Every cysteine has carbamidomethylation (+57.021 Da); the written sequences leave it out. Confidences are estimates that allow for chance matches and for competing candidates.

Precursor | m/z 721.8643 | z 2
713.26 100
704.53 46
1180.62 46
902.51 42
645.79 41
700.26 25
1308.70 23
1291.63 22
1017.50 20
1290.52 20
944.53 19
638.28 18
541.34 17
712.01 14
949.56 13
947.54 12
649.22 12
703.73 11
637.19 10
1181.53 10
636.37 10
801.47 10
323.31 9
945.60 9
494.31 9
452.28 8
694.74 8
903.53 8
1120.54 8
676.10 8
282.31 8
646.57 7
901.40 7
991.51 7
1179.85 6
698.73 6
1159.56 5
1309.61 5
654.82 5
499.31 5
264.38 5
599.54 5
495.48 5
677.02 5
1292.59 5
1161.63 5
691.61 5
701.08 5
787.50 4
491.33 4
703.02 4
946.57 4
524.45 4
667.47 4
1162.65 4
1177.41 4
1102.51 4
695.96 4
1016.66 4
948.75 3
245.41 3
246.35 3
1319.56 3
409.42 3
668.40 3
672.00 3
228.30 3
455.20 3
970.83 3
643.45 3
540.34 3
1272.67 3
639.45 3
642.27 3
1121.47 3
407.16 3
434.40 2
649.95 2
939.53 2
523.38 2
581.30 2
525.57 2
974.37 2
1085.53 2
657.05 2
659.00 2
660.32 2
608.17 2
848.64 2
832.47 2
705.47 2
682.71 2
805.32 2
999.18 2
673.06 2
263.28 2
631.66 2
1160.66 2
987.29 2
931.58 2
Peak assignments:
m/z 263.28: b2
m/z 323.31: y3
m/z 434.40: y4-H2O
m/z 452.28: y4
m/z 523.38: b4-H2O
m/z 541.34: b4
m/z 581.30: y5
m/z 638.28: y6
m/z 639.45: y6 13C
m/z 645.79: b11++ or y11-H2O++
m/z 654.82: y11++
m/z 713.26: precursor-H2O++
m/z 787.50: b6-H2O
m/z 801.47: y7
m/z 902.51: y8
m/z 903.53: y8 13C
m/z 991.51: b8
m/z 1017.50: y9
m/z 1102.51: b9-H2O
m/z 1120.54: b9
m/z 1121.47: b9 13C
m/z 1159.56: b10-H2O
m/z 1180.62: y10
m/z 1181.53: y10 13C
m/z 1272.67: b11-H2O
m/z 1290.52: b11
m/z 1291.63: y11-NH3
m/z 1292.59: y11-NH3 13C
m/z 1308.70: y11
m/z 1309.61: y11 13C
Leading candidate: K(+6.02)QYDTYGEEGLK(+6.02)
Probability: 0.99
Alternative assignments: none
PTMs: a heavy SILAC label on K1 and a heavy SILAC label on K12
Molecular formula: C51[13C]12H95N15O23
Calculated mass: 1441.7128 Da
Error: +0.9 ppm
Protein match: DnaJ homolog subfamily B member 11 (Dnajb11, Q99KV1)
Protein positions: 84-95
Neutral mass: 1441.714 Da

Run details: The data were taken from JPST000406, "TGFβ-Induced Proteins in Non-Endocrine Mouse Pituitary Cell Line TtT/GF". The analysed material came from Mus musculus. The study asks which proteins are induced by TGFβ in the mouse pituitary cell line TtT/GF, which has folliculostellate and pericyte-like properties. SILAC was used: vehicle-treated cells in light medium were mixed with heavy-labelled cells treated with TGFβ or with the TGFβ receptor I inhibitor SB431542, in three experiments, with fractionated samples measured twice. The sample: strain: TtT/GF; material: cultured cells; silac mix: vehicle (light) and TGFβ (heavy); fraction: fraction 5. Proteins were proteolysed with trypsin. The measurements were made on LTQ Orbitrap. Fragment tolerance: 0.5 m/z.